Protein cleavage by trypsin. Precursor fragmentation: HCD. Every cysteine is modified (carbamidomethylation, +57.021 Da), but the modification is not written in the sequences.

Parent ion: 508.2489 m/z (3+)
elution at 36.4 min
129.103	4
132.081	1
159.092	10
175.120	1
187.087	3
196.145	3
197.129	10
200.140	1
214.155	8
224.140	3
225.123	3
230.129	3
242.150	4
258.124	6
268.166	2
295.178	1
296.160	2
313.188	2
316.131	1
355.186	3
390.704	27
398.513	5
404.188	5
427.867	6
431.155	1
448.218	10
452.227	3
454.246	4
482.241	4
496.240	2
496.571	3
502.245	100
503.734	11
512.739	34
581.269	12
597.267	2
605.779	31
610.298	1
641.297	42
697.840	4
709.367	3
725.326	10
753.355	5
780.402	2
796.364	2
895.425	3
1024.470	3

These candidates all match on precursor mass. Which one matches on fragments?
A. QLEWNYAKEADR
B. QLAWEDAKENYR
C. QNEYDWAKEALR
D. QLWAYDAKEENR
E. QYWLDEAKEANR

Choose B, QLAWEDAKENYR.

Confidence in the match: near certain
Fragment matches: y1 175.12; y3 452.23; y4 581.27; y5 709.37; y5²⁺ 355.19; y6 780.40; y6²⁺ 390.70; y7 895.43; y7²⁺ 448.22; y8 1024.47; y8²⁺ 512.74; y9²⁺ 605.78; y9³⁺ 404.19; y10²⁺ 641.30; y10³⁺ 427.87; y11²⁺ 697.84; b2 242.15; b3 313.19; y8-H2O²⁺ 503.73; y9-NH3²⁺ 597.27; b2-H2O 224.14; b2-NH3 225.12; b3-H2O 295.18; b3-NH3 296.16; b4-NH3 482.24; b5-H2O 610.30; b6-H2O 725.33; b7-H2O 796.36; a2 214.16; prec-H2O³⁺ 502.25; int. AK 200.14; int. AW-CO 230.13; int. AW 258.12; int. WE 316.13; int. WED 431.16; imm(W) 159.09